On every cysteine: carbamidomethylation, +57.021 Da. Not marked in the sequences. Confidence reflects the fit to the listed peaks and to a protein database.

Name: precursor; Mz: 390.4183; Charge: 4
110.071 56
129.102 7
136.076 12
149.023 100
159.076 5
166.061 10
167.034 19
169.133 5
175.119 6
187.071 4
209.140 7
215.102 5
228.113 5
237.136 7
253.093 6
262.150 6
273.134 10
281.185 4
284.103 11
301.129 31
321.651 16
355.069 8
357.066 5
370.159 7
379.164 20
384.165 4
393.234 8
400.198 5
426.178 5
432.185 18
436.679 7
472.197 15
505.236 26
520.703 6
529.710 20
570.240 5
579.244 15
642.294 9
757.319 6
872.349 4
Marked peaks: 175.119 y_1, 262.150 y_2, 505.236 y_4, 642.294 y_5, 321.651 y_5²⁺, 757.319 y_6, 379.164 y_6²⁺, 872.349 y_7, 436.679 y_7²⁺, 472.197 y_8²⁺, 529.710 y_9²⁺, 579.244 y_10²⁺, 432.185 y_11³⁺, 370.159 y_6-H2O²⁺, 520.703 y_9-H2O²⁺, 570.240 y_10-H2O²⁺, 384.165 b_3-H2O, 159.076 DA-CO internal, 187.071 DA internal, 209.140 HV-CO internal, 215.102 VD internal, 237.136 HV internal, 253.093 DH internal, 273.134 YH-CO internal, 301.129 YH internal, 400.198 YHV internal, 110.071 immonium H, 136.076 immonium Y
Best hit: TYHVDAN[+0.9840]DHDQSR (confident, 99%)
Modifications: deamidation on N7
Cleavages seen: 10 of 12
Measured neutral mass: 1557.644 Da

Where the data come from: Derived from Homo sapiens. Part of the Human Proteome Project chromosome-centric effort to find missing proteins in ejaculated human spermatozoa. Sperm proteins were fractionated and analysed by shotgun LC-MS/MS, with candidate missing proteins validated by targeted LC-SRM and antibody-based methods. The sample: material: ejaculated spermatozoa. Spectra were acquired by HCD fragmentation.